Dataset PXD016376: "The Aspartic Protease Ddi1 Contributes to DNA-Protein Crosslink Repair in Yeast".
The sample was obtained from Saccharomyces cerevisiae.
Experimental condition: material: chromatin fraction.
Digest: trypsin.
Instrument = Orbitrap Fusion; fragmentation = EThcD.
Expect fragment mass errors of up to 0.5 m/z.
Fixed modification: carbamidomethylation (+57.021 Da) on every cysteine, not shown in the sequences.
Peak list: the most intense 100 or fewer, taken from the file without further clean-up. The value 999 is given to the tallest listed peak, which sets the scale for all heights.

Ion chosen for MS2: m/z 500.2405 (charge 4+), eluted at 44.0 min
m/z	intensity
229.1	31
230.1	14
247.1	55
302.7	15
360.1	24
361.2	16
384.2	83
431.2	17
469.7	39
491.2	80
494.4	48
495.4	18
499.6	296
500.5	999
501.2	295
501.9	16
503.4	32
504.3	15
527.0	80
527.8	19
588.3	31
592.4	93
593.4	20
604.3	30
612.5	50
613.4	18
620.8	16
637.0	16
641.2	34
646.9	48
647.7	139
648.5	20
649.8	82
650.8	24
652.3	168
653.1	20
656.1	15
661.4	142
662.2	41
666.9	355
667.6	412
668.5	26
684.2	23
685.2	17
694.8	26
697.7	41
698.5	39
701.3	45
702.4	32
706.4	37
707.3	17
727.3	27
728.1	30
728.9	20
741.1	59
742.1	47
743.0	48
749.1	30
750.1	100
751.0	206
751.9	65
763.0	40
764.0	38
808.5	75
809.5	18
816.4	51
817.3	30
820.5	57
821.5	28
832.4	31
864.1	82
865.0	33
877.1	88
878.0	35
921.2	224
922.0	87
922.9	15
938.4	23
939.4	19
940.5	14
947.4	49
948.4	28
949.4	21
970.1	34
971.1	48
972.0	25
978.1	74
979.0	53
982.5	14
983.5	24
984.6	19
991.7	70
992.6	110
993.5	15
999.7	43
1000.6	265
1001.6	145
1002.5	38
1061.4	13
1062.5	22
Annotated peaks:
491.2,y4
604.3,y5
832.4,y7
360.1,z3
588.3,z5
701.3,z6
816.4,z7
947.4,z8
1061.4,z9
751.0,z12++
808.5,z13++
877.1,z14++
247.1,c2
384.2,c3
938.4,c7
527.0,c8++
592.4,c9++
706.4,c11++
763.0,c12++
820.5,c13++
864.1,c14++
921.2,c15++
Leading candidate: TKHDLYYNMDILDSNR
Certainty: very strong, 99%
Competing matches: none found
Theoretical neutral mass: 1996.9313 Da
Error: +0.8 ppm
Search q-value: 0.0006
Protein match: DNA damage-inducible protein 1 (DDI1, P40087)
Position in protein: 41-56
Measured neutral mass: 1996.933 Da
Order not fixed by the main ion series: T1-K2, L5-Y7